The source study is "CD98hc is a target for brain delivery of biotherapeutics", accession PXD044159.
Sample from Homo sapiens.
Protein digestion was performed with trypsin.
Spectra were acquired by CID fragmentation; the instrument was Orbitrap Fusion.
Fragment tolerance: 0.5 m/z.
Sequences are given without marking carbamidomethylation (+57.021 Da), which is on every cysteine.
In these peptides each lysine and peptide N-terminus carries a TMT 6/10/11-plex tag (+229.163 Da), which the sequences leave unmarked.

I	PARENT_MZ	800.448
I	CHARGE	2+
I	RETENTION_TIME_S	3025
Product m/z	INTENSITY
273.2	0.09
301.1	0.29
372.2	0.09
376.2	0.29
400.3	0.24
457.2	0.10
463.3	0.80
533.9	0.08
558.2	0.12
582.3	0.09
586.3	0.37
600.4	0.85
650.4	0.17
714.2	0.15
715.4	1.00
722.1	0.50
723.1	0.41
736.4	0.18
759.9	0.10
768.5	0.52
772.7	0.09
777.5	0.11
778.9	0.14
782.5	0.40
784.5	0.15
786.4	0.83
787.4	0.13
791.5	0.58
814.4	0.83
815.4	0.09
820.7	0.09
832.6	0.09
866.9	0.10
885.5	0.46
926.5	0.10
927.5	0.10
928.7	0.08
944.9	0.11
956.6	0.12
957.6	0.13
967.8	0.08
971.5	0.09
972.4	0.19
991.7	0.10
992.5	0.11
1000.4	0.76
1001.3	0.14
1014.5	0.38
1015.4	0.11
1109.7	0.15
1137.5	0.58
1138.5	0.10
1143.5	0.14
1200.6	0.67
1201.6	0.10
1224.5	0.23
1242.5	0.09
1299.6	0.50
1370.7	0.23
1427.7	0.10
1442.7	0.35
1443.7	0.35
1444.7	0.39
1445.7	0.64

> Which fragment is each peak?
273.2 a1, 301.1 b1, 372.2 a2, 376.2 y1, 400.3 b2, 457.2 b3, 463.3 y2, 582.3 y3-H2O, 586.3 b4, 600.4 y3, 650.4 y9 2+, 715.4 b5, 786.4 y4, 787.4 y4 iso1, 791.5 precursor-H2O 2+, 814.4 b6, 815.4 b6 iso1, 885.5 y5, 1000.4 b7, 1001.3 b7 iso1, 1014.5 y6, 1015.4 y6 iso1, 1137.5 b8, 1138.5 b8 iso1, 1143.5 y7, 1200.6 y8, 1201.6 y8 iso1, 1224.5 b9, 1299.6 y9

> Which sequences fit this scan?
#1 AVGEEVWHSK: very strong

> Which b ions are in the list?
b1, b2, b3, b4, b5, b6, b7, b8 and b9.

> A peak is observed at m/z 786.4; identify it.
Peak at m/z 786.4, assigned y4: the last 4 residues (WHSK), charge 1+.

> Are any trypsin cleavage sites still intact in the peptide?
The peptide contains none.